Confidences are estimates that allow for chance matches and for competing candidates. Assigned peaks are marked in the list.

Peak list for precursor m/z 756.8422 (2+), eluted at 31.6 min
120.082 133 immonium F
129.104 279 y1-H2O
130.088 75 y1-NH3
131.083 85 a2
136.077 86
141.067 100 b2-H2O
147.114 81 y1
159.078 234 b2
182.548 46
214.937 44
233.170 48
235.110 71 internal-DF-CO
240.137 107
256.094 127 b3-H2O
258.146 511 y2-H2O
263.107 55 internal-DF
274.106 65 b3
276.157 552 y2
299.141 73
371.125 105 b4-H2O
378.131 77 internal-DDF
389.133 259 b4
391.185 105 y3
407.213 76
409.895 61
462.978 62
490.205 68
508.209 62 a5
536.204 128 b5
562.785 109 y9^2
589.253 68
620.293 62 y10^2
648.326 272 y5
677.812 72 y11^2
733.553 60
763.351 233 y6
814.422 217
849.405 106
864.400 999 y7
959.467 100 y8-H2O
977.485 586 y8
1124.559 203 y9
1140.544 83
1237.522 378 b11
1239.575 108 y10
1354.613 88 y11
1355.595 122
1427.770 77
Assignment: GTDDFLTDKEDEK (prob. 0.99)
Elemental formula: C63H97N15O28
Backbone bonds with an ion: 10 of 12
Protein match: Surfeit locus protein 2 (SURF2, Q15527)
Organism: Homo sapiens
Neutral mass: 1511.670 Da
Stretches of unproven order: G1-T2, K9-E10

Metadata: The sample analysed here came from Homo sapiens. Ion dissociation was performed by HCD.